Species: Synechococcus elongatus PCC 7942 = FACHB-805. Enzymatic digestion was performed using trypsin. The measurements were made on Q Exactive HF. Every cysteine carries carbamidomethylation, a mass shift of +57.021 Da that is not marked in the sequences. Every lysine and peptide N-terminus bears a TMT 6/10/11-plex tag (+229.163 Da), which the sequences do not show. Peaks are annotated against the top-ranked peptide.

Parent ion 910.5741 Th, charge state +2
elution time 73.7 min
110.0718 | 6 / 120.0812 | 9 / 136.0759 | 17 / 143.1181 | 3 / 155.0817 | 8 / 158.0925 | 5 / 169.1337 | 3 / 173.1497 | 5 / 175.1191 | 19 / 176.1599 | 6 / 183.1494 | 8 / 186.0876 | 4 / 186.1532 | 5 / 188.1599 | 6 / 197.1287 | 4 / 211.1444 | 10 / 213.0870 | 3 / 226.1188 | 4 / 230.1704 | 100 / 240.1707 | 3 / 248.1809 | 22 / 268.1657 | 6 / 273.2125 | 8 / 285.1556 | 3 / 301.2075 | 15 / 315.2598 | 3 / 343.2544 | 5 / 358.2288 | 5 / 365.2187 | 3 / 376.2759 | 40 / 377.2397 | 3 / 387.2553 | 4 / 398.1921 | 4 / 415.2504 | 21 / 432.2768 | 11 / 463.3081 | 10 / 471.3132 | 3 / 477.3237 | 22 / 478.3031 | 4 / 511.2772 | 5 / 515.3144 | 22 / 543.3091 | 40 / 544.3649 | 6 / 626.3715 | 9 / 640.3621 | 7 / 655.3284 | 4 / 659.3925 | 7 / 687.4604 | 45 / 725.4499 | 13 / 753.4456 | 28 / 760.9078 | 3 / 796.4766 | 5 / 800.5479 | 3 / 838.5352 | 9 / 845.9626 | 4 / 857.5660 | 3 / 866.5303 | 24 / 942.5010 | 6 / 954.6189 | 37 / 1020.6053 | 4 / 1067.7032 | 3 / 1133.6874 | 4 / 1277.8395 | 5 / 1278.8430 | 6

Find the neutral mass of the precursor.
1819.134 Da, calculated as (m/z − 1.00728) × 2.

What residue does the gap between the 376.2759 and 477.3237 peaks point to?
For a gap of 101.0478, the match is threonine (T), with residue mass 101.0477.

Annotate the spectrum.
376.2759 y1+
477.3237 y2+
687.4604 y4+
800.5479 y5+
857.5660 y6+
954.6189 y7+
1067.7032 y8+
1277.8395 y10+
301.2075 b1+
415.2504 b2+
543.3091 b3+
640.3621 b4+
753.4456 b5+
866.5303 b6+
1020.6053 b8+
1133.6874 b9+
273.2125 a1+
387.2553 a2+
515.3144 a3+
725.4499 a5+
838.5352 a6+
155.0817 int. PG
183.1494 int. PL-CO
211.1444 int. PL
226.1188 int. QP
268.1657 int. LPG
365.2187 int. PGLP
478.3031 int. PLLPG
230.1704 tag ion
1278.8430 y10+ 13C

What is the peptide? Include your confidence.
* ANQPLLPGLPITK (confidence 99%)